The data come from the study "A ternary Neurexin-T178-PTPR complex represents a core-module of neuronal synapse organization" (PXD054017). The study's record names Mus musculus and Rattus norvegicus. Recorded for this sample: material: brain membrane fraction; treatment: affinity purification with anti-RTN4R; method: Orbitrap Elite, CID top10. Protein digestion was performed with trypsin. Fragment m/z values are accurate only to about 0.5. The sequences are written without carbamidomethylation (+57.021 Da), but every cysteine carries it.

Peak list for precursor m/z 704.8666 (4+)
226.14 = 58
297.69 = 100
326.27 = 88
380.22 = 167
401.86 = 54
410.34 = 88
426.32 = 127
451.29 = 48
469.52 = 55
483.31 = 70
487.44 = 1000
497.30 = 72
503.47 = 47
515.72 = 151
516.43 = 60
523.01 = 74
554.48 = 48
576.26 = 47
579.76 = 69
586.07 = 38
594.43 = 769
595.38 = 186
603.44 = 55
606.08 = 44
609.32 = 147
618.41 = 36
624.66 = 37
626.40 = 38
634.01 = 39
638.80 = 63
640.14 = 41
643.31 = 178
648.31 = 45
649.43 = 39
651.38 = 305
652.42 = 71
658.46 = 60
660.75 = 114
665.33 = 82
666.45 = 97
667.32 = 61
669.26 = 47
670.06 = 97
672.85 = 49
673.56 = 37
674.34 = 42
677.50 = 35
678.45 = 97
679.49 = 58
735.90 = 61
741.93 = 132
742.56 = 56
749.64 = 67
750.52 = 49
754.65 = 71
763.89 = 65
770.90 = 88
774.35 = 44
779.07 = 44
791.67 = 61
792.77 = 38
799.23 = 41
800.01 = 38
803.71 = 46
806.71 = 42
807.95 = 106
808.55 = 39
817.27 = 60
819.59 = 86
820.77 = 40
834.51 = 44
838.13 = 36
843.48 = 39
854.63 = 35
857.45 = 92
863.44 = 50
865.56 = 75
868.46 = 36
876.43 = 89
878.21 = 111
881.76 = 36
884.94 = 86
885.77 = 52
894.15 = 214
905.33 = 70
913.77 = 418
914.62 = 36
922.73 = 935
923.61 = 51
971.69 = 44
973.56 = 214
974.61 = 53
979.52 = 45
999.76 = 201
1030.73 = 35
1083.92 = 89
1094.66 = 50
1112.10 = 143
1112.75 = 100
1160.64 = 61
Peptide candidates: not identified
Measured neutral mass: 2815.437 Da